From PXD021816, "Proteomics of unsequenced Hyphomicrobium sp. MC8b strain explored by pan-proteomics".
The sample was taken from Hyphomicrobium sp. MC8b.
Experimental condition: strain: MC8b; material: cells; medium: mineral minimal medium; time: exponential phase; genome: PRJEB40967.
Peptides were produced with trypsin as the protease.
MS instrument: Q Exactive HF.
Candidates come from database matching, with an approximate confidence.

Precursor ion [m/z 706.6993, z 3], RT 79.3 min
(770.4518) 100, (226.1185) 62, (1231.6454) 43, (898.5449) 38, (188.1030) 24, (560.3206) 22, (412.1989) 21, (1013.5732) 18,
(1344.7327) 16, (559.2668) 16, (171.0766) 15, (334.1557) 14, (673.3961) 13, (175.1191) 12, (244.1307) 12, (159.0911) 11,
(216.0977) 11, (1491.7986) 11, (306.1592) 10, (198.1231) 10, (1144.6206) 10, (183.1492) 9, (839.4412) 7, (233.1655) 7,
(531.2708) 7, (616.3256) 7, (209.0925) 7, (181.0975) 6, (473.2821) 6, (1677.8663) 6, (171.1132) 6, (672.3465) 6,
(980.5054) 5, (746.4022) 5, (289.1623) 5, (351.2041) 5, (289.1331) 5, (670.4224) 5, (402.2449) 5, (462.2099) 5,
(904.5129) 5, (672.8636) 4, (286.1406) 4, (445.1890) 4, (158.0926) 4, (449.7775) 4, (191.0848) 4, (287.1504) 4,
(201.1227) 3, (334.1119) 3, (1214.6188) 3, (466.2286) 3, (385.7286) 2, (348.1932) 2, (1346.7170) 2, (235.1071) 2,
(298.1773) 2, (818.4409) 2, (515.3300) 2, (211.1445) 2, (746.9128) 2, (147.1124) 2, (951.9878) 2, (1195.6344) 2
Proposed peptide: NTPQWFIAM[+15.9949]DKPLASGGRL 98%
Mods: oxidation on M9 | Monoisotopic mass: 2117.0728 Da | Precursor mass error: +1.5 ppm | Cleavages seen: 10 of 18 | Precursor neutral mass: 2117.076 Da | Specificity: one end was not made by the enzyme
Fragment assignments: imm(W) (159.09); internal PL-CO (183.15); a2 (188.10); internal PQ-CO (198.12); internal PL (211.14); b2 (216.10); internal PQ (226.12); internal DK (244.13); internal WF-CO (306.16); internal WF (334.16); y8 2+ (385.73); y4 (402.24); internal PQW (412.20); y9 2+ (449.78); internal QWF (462.21); internal PQWF (559.27); y12 2+ (616.33); internal PQWFI (672.35); y13 2+ (672.86); y7 (673.40); y14 2+ (746.40); y8 (770.45); y15 2+ (839.44); y9 (898.54); y10 (1013.57); y12-NH3 (1214.62); y12 (1231.65); y13 (1344.73); y14 (1491.80); y15 (1677.87)